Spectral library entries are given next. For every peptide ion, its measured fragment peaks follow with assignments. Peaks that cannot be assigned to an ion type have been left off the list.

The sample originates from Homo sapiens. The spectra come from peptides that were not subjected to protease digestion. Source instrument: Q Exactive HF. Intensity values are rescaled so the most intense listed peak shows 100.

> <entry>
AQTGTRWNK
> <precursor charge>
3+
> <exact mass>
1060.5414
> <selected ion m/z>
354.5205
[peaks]
    74.061 28% y1(2+)
    84.045 19% imm(Q-NH3)
    84.082 58% imm(K-NH3)
    87.056 2% imm(N)
    101.071 6% imm(Q)
    129.103 77% y1-H2O
    131.082 9% y2(2+)
    147.113 28% y1
    159.092 5% imm(W)
    183.077 27% b2-NH3
    200.103 21% b2
    244.130 2% y2-NH3
    261.156 3% y2
    372.693 5% y6-NH3(2+)
    416.226 9% int(TGTR)
    486.755 10% y8-H2O(2+)
    686.373 2% y5-H2O
    687.357 7% y5-NH3
    704.383 11% y5
    743.397 4% y6-H2O
    744.381 10% y6-NH3
    761.408 57% y6
    844.445 14% y7-H2O
    862.453 100% y7
    972.502 5% y8-H2O
    973.486 86% y8-NH3
END
Certainty: near certain

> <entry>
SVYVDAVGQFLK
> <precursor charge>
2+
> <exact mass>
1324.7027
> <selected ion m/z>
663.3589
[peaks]
    120.081 11% imm(F)
    129.103 3% y1-H2O
    136.076 69% imm(Y)
    147.113 4% y1
    159.113 54% a2
    186.088 3% int(GQ)
    187.108 28% b2
    235.145 28% int(VY-CO)
    260.197 3% y2
    261.159 3% int(FL)
    263.140 10% int(VY)
    350.171 23% b3
    378.168 5% int(YVD)
    407.265 4% y3
    449.204 3% int(YVDA)
    592.348 29% y5
    691.414 19% y6
    762.450 19% y7
    877.479 100% y8
    976.548 36% y9
    1139.611 50% y10
END
Certainty: near certain